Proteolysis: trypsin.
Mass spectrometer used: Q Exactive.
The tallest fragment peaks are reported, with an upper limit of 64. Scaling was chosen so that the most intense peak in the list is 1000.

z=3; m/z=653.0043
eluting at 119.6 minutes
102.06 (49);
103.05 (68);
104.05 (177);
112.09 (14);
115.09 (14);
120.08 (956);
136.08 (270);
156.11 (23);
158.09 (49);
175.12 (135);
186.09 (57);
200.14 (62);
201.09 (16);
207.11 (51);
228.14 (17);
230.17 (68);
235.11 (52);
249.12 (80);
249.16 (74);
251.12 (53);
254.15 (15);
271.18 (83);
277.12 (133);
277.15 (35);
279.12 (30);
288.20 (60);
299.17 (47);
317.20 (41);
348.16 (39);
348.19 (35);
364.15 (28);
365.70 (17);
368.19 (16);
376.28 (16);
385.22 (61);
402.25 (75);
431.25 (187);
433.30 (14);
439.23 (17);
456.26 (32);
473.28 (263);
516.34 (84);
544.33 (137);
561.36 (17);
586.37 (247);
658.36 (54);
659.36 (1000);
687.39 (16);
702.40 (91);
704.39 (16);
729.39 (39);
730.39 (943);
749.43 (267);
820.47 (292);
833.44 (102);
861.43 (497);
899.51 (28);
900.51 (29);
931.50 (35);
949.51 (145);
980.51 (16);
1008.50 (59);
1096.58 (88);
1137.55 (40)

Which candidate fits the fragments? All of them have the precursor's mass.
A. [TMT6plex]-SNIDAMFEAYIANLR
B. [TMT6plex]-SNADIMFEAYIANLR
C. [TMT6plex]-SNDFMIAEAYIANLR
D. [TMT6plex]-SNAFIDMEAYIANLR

Candidate A.

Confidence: 0.99
Identified fragments:
imm(E)	102.06
imm(M)	104.05
imm(R-NH3)	112.09
imm(F)	120.08
imm(Y)	136.08
y1-NH3	158.09
y1	175.12
int(AN)	186.09
int(NI-CO)	200.14
int(EA)	201.09
int(AY-CO)	207.11
int(NI)	228.14
tag ion	230.17
int(AY)	235.11
int(FE-CO)	249.12
int(YI-CO)	249.16
int(MF-CO)	251.12
y2-NH3	271.18
int(FE)	277.12
int(YI)	277.15
int(MF)	279.12
y2	288.20
int(IAN)	299.17
b1	317.20
int(FEA)	348.16
int(AYI)	348.19
int(EAY)	364.15
y3-NH3	385.22
y3	402.25
b2	431.25
y4-NH3	456.26
y4	473.28
a3	516.34
b3	544.33
y5	586.37
b4	659.36
a5	702.40
b5	730.39
y6	749.43
y7	820.47
a6	833.44
b6	861.43
y8-H2O	931.50
y8	949.51
a7	980.51
b7	1008.50
y9	1096.58
b8	1137.55